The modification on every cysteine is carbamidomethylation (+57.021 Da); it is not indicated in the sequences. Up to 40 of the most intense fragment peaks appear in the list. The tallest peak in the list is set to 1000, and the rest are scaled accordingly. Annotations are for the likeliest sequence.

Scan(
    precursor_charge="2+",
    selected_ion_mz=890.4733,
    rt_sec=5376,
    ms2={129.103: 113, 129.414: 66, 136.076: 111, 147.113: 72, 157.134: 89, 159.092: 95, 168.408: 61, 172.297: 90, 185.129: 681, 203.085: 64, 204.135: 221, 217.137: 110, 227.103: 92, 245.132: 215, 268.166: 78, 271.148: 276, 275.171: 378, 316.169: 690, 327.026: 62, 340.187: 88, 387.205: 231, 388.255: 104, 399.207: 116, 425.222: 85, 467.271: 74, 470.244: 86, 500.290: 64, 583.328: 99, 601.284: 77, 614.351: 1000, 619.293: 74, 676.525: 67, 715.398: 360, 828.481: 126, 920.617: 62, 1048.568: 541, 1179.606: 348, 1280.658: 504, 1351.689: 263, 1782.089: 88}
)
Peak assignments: 147.113 = y1 +K, 204.135 = y2 +G, 275.171 = y3 +A, 388.255 = y4 +I, 614.351 = y6 +PE, 715.398 = y7 +T, 828.481 = y8 +I, 1048.568 = y10 +GY, 1179.606 = y11 +M, 1280.658 = y12 +T, 1351.689 = y13 +A, 185.129 = b2 +IA, 316.169 = b3 +M, 500.290 = b5 +LA, 129.103 = y1-H2O, 583.328 = b6-H2O, 157.134 = a2, 203.085 = int. AM, 217.137 = int. ML-CO, 227.103 = int. PE, 245.132 = int. ML, 340.187 = int. PEI, 387.205 = int. AMLA, 136.076 = immonium Y
Best hit: IAMLATMGYITPEIAGK
Estimated probability: 99%
Modified residues: none; Molecular formula: C80H134N18O23S2; Mass error: +0.6 ppm; Matched intensity: 82%; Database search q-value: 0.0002; Observed mass: 1778.932 Da

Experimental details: The proteins were cleaved with trypsin. The experiment used Q Exactive as its mass spectrometer.